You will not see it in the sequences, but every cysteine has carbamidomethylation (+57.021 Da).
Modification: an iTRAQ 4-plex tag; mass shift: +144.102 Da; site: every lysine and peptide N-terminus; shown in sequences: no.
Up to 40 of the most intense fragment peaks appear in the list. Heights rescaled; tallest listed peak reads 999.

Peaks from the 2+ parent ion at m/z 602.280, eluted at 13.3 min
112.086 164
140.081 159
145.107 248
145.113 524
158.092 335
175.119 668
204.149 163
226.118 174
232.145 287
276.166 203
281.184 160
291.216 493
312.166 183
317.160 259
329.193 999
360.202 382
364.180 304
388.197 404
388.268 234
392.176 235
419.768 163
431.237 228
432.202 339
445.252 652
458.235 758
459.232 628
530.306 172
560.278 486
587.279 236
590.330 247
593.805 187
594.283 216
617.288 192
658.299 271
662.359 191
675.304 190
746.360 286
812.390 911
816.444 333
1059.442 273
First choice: SCPQEEGPR (0.99)
Formula: C45[13C]3H78N15[15N]O18S; Monoisotopic mass: 1202.5472 Da; Share of listed intensity explained: 40%; Bonds covered: 6 of 8
Annotated peaks: y3 = 329.193; y7 = 812.390; y4 = 458.235; y1 = 175.119; y1-NH3 = 158.092; a2 = 364.180; b1 = 232.145; y5 = 587.279; b2 = 392.176; b4 = 617.288; y3-NH3 = 312.166; imm(R-NH3) = 112.086; a1 = 204.149

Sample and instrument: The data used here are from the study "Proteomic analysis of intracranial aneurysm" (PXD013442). The sample derives from Homo sapiens. Sample conditions: material: brain vessel tissue; groups in itraq mix: control and three intracranial aneurysm subgroups (pooled). Enzyme: trypsin. The spectra come from LTQ Orbitrap, and fragmentation was by HCD.